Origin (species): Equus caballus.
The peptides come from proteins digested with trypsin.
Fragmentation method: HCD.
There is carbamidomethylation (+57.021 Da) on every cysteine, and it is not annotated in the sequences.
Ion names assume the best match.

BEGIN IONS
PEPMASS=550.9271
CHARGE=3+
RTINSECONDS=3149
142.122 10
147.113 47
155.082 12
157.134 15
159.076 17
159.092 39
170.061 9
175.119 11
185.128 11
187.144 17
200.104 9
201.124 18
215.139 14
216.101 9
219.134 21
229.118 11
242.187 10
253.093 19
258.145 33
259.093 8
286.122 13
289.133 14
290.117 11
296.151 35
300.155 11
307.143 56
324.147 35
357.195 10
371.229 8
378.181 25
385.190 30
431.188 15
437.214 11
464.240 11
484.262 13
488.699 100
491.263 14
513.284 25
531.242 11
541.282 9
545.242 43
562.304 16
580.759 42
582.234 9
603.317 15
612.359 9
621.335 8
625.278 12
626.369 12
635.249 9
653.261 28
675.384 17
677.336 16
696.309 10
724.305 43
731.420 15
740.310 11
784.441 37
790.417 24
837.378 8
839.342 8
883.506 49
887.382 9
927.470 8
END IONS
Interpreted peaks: 147.11: y1, 157.13: internal-LA-CO, 159.09: W immonium, 185.13: internal-LA, 201.12: internal-DL-CO, 229.12: internal-DL, 253.09: internal-HD, 259.09: internal-EE, 289.13: y2-H2O, 290.12: y2-NH3, 296.15: a2, 300.16: internal-DLA, 307.14: y2, 324.15: b2, 378.18: y3, 431.19: b7++, 437.21: internal-AHDL, 464.24: y8++, 488.70: b8++, 491.26: y4, 545.24: b9++, 562.30: y5, 580.76: b10++, 582.23: b4, 635.25: b5-H2O, 653.26: b5, 675.38: y6, 696.31: a6, 724.31: b6, 790.42: y7, 927.47: y8
Matches:
* HWEEAAHDLALACK (high, 99%)
Modifications: only the fixed ones; Monoisotopic mass: 1649.7620 Da; Precursor error: -1.5 ppm; Intensity explained: 60%; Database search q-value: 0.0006; Measured neutral mass: 1649.759 Da; Residues the ladder does not order: H1-W2